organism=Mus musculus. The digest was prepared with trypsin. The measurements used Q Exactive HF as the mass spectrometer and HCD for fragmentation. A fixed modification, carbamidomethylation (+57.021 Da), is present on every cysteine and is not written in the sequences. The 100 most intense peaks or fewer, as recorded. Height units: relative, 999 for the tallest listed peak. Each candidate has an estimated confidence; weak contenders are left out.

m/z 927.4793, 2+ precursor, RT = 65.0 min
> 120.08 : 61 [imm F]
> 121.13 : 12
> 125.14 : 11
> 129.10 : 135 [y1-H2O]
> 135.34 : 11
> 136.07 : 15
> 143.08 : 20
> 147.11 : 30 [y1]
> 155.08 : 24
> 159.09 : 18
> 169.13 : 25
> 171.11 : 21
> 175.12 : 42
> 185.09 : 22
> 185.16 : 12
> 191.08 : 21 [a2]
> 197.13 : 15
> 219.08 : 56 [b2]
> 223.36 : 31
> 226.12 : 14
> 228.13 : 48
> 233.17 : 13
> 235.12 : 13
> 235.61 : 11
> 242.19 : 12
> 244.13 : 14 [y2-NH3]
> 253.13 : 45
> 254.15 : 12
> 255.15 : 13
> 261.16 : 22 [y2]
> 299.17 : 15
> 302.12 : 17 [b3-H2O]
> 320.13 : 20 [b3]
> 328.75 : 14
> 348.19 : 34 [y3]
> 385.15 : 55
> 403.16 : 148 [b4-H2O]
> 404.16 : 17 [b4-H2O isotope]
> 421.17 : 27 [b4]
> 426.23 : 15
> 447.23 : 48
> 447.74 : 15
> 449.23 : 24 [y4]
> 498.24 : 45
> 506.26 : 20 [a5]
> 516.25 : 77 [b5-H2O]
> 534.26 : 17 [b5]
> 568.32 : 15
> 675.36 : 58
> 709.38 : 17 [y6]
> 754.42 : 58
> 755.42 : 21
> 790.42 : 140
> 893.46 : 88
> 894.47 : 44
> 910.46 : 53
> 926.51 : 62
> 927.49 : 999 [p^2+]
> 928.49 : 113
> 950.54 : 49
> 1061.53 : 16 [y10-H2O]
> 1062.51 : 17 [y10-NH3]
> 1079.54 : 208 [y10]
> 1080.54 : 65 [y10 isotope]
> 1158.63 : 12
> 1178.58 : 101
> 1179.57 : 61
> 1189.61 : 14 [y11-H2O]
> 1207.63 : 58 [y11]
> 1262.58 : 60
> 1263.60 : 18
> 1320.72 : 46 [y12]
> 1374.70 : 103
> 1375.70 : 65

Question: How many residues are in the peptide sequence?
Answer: 17 residues long.

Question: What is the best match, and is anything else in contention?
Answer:
1. SMTTILKPSADFLTSNK 99%

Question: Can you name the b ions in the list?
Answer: b2, b3, b4 and b5.

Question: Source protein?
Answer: Dedicator of cytokinesis protein 9 (Dock9, Q8BIK4), residues 948 to 964.